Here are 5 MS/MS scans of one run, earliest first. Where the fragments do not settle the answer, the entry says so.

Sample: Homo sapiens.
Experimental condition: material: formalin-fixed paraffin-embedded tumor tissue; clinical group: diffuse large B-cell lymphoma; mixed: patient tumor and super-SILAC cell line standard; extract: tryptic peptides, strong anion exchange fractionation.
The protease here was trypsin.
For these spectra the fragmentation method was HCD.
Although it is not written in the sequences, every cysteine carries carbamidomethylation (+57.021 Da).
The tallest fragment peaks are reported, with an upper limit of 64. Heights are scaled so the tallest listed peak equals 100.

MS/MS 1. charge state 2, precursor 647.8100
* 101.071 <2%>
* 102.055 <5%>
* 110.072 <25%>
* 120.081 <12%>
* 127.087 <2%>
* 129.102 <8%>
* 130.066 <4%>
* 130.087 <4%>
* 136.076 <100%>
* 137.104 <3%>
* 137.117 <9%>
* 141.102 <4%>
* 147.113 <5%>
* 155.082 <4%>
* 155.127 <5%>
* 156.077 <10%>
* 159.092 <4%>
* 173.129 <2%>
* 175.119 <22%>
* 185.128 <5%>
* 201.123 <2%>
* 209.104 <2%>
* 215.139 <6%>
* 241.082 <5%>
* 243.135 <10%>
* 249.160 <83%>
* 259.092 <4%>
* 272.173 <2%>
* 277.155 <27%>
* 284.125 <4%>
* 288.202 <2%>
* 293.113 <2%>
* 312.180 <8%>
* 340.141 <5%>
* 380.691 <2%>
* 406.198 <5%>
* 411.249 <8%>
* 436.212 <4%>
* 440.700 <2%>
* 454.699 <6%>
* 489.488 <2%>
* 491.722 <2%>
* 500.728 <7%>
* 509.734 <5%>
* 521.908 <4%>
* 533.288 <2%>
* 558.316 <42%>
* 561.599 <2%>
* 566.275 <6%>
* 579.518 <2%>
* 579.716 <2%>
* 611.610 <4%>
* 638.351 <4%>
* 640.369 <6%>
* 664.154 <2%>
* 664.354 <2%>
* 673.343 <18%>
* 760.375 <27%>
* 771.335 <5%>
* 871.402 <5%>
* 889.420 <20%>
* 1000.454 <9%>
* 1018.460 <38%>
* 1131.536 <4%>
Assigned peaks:
| m/z | ion |
|---|---|
| 175.119 | y1 +R |
| 312.180 | y2 +H |
| 411.249 | y3 +V |
| 558.316 | y4 +F |
| 673.343 | y5 +N(deam) |
| 760.375 | y6 +S |
| 380.691 | y6++ |
| 889.420 | y7 +E |
| 1018.460 | y8 +E |
| 509.734 | y8++ |
| 1131.536 | y9 +L |
| 566.275 | y9++ |
| 277.155 | b2 +YL |
| 406.198 | b3 +E |
| 871.402 | y7-H2O |
| 436.212 | y7-H2O++ |
| 1000.454 | y8-H2O |
| 500.728 | y8-H2O++ |
| 249.160 | a2 |
| 215.139 | int LE-CO |
| 241.082 | int EE-H2O |
| 243.135 | int LE |
| 259.092 | int EE |
| 102.055 | E immonium |
| 110.072 | H immonium |
| 120.081 | F immonium |
| 136.076 | Y immonium |
Putative IDs:
1. YLEESN(deam)FVHR (prob. 99%)
Source protein: Tyrosine-protein kinase SYK (SYK, P43405); Protein positions: 484-493

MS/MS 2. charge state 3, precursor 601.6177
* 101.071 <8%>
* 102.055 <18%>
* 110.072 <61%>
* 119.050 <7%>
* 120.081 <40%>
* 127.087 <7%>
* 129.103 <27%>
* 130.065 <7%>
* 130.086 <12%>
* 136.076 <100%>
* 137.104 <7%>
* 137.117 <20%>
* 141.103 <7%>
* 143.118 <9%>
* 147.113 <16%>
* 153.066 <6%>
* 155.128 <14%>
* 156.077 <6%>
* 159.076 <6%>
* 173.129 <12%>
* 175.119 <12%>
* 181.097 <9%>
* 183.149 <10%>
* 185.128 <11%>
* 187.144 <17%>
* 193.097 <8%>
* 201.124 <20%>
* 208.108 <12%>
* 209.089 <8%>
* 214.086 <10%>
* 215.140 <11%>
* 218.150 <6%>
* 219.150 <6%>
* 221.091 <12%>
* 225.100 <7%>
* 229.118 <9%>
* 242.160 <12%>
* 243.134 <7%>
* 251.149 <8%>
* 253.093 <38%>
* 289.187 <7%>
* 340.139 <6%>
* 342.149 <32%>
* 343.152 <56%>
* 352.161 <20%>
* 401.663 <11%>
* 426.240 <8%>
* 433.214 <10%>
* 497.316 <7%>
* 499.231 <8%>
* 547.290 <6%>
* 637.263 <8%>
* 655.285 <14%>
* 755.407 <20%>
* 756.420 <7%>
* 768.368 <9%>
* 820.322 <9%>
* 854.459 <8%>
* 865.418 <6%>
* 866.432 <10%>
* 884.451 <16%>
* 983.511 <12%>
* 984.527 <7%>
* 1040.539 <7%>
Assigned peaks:
| m/z | ion |
|---|---|
| 147.113 | y1 +K |
| 218.150 | y2 +A |
| 289.187 | y3 +A |
| 755.407 | y7 |
| 884.451 | y8 +E |
| 983.511 | y9 +V |
| 253.093 | b2 +DH |
| 352.161 | b3 +V |
| 499.231 | b4 +F |
| 820.322 | b7 +SSM(ox) |
| 129.103 | y1-H2O |
| 130.086 | y1-NH3 |
| 201.124 | y2-NH3 |
| 866.432 | y8-H2O |
| 655.285 | b6-H2O |
| 401.663 | b7-H2O++ |
| 225.100 | a2 |
| 102.055 | E immonium |
| 110.072 | H immonium |
| 120.081 | F immonium |
Putative IDs:
1. DHVFSSM(ox)VESELHAAK (prob. 99%)
Source protein: Activating signal cointegrator 1 complex subunit 3 (ASCC3, Q8N3C0); Protein positions: 2007-2022

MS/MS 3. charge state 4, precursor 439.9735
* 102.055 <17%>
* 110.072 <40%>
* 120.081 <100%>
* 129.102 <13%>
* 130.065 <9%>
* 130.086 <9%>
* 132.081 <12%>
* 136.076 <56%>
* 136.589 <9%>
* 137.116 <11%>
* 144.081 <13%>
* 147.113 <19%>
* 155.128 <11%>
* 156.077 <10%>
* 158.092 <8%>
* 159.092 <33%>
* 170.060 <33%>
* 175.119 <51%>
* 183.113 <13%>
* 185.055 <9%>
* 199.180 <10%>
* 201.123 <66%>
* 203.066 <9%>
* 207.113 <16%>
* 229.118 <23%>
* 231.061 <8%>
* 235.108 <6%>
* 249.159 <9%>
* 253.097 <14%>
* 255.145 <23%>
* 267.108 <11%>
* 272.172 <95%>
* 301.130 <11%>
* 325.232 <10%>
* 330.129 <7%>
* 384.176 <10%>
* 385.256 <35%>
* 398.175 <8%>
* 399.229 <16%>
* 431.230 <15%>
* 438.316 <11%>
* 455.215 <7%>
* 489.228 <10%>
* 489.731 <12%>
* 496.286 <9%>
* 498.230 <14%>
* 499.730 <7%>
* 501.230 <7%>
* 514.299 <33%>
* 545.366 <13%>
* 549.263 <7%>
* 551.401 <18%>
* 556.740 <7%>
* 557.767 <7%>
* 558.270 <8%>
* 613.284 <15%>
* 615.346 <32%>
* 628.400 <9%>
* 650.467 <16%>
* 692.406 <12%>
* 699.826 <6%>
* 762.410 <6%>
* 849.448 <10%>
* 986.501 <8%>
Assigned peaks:
| m/z | ion |
|---|---|
| 175.119 | y1 +R |
| 272.172 | y2 +P |
| 136.589 | y2++ |
| 385.256 | y3 +L |
| 514.299 | y4 +E |
| 615.346 | y5 +T |
| 762.410 | y6 +F |
| 849.448 | y7 +S |
| 986.501 | y8 +H |
| 229.118 | b2 +LD |
| 498.230 | b8++ |
| 158.092 | y1-NH3 |
| 255.145 | y2-NH3 |
| 496.286 | y4-H2O |
| 699.826 | y11-NH3++ |
| 489.228 | b8-H2O++ |
| 613.284 | b10-H2O++ |
| 201.123 | a2 |
| 207.113 | int SF-CO |
| 235.108 | int SF |
| 267.108 | int HE |
| 301.130 | int YH |
| 102.055 | E immonium |
| 110.072 | H immonium |
| 120.081 | F immonium |
| 136.076 | Y immonium |
| 489.731 | b8-H2O++ 13C |
Putative IDs:
1. LDLYHEHSFTELPR (prob. 99%)
Source protein: Toll-like receptor 9 (TLR9, Q9NR96); Protein positions: 533-546

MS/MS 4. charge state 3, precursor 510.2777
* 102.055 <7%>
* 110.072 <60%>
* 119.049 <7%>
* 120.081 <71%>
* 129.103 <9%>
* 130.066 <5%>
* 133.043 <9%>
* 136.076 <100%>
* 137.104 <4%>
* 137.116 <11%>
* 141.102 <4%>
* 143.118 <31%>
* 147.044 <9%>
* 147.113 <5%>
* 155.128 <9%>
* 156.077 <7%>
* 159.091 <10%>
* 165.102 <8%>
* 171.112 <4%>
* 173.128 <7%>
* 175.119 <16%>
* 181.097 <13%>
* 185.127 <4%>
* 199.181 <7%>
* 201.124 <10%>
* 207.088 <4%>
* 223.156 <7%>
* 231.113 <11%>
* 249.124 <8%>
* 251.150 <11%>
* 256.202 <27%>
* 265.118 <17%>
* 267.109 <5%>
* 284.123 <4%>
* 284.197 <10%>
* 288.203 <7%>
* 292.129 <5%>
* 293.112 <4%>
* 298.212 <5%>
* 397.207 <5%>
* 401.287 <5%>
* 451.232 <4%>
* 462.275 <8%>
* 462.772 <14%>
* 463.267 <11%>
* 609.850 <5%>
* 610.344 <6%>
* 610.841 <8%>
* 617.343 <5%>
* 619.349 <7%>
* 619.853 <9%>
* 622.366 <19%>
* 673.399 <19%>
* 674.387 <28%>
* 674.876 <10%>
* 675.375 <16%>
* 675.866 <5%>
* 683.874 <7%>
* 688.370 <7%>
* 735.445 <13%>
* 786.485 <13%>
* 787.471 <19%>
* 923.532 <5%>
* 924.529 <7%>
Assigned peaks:
| m/z | ion |
|---|---|
| 175.119 | y1 +R |
| 288.203 | y2 +L |
| 401.287 | y3 +L |
| 674.387 | y6 +GSQ(deam) |
| 787.471 | y7 +L |
| 924.529 | y8 +H |
| 462.772 | y8++ |
| 619.349 | y11++ +EAL |
| 292.129 | b2 +YQ |
| 610.344 | y11-H2O++ |
| 610.841 | y11-NH3++ |
| 451.232 | int EALH |
| 102.055 | E immonium |
| 110.072 | H immonium |
| 136.076 | Y immonium |
| 619.853 | y11++ 13C |
Putative IDs:
1. YQEALHLGSQ(deam)LLR (prob. 80%)
2. YQ(deam)EALHLGSQLLR (prob. 15%)
Same sequence; the site is what is uncertain.
Source protein: 26S proteasome non-ATPase regulatory subunit 11 (PSMD11, O00231); Protein positions: 143-155

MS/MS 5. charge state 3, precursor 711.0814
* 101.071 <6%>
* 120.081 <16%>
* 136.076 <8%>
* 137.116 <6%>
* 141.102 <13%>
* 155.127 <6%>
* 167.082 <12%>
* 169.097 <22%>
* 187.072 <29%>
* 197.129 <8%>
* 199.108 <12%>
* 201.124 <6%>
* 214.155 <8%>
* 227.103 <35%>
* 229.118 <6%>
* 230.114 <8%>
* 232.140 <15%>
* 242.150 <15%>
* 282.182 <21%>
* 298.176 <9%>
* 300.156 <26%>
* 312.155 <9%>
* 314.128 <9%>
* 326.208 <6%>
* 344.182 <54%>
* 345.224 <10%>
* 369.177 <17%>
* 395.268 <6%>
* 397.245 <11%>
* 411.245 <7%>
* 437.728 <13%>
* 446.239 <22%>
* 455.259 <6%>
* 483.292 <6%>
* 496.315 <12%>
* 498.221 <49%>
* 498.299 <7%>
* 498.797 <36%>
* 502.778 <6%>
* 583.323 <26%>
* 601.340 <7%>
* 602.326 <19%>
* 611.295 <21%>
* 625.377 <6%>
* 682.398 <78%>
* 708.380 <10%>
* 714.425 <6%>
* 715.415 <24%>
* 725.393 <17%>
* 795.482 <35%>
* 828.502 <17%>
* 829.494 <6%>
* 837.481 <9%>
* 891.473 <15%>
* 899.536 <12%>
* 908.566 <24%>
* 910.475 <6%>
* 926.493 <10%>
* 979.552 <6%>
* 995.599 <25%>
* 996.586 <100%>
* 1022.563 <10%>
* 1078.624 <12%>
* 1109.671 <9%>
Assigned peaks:
| m/z | ion |
|---|---|
| 232.140 | y2 +GR |
| 345.224 | y3 +I |
| 602.326 | y5 +Q(deam)Q |
| 715.415 | y6 +L |
| 828.502 | y7 +L |
| 899.536 | y8 +A |
| 996.586 | y9 +P |
| 498.797 | y9++ |
| 1109.671 | y10 +L |
| 242.150 | b2 +QI |
| 483.292 | b4 +IQ |
| 725.393 | b6 +QN |
| 1022.563 | b9 +PSL |
| 979.552 | y9-NH3 |
| 891.473 | b8-H2O |
| 101.071 | a1 |
| 214.155 | a2 |
| 282.182 | int LPA |
| 298.176 | int PSL |
| 395.268 | int LLPA |
Putative IDs:
1. QIIQQNPSLLPALLQ(deam)QIGR (prob. 50%)
2. QIIQQNPSLLPALLQQ(deam)IGR (prob. 45%)
Same sequence; the site is what is uncertain.
Source protein: UV excision repair protein RAD23 homolog B (RAD23B, P54727); Protein positions: 290-308